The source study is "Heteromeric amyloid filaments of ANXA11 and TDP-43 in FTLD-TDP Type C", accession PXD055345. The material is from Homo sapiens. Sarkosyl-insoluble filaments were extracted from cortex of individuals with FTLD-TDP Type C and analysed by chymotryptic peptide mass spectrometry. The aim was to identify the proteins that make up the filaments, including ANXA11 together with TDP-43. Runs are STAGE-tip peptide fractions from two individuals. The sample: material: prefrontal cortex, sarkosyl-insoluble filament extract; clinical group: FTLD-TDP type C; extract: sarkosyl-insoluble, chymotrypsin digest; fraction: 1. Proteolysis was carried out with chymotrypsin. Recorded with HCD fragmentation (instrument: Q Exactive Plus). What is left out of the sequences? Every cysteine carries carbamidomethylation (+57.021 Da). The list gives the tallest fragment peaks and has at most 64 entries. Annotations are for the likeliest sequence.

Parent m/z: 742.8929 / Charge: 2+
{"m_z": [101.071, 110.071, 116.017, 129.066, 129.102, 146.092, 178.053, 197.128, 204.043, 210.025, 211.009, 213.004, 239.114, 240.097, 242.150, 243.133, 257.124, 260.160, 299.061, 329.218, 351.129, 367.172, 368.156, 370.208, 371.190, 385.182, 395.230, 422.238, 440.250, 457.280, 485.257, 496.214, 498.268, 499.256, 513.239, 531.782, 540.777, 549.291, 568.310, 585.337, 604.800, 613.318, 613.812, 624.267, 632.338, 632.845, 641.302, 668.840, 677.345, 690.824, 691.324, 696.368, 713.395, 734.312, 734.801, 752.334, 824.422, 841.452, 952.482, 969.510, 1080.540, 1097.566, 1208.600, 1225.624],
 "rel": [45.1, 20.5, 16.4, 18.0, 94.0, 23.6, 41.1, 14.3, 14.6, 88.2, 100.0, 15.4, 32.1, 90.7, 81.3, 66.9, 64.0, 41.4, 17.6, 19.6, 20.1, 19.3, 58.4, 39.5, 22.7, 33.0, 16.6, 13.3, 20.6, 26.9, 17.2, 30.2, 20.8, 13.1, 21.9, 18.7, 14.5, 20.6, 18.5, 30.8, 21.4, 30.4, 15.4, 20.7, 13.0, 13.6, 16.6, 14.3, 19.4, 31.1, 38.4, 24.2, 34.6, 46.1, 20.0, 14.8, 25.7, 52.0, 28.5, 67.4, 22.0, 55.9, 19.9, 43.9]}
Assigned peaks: y2 +QL at 260.160, b3 +KSL at 329.218, b4 +Q at 457.280, b5 +Q at 585.337, b6 +Q at 713.395, b7 +Q at 841.452, b8 +Q at 969.510, b8²⁺ at 485.257, b9 +Q at 1097.566, b9²⁺ at 549.291, b10 +Q at 1225.624, b10²⁺ at 613.318, b11²⁺ +Q at 677.345, y2-H2O at 242.150, y2-NH3 at 243.133, y3-H2O at 370.208, y3-NH3 at 371.190, y4-H2O at 498.268, y4-NH3 at 499.256, b4-NH3 at 440.250, b5-NH3 at 568.310, b6-NH3 at 696.368, b7-NH3 at 824.422, b8-NH3 at 952.482, b9-NH3 at 1080.540, b9-NH3²⁺ at 540.777, b10-NH3 at 1208.600, b10-NH3²⁺ at 604.800, b11-NH3²⁺ at 668.840, int QQQ at 385.182, int QQQQ at 513.239, Imm-Q at 101.071
First choice: KSLQQQQQQQQL
Certainty: near certain
Elemental formula: C61H105N21O22; Error: -2.1 ppm; Explained intensity: 49%; Protein match: Misshapen-like kinase 1 (MINK1, Q8N4C8); Organism: Homo sapiens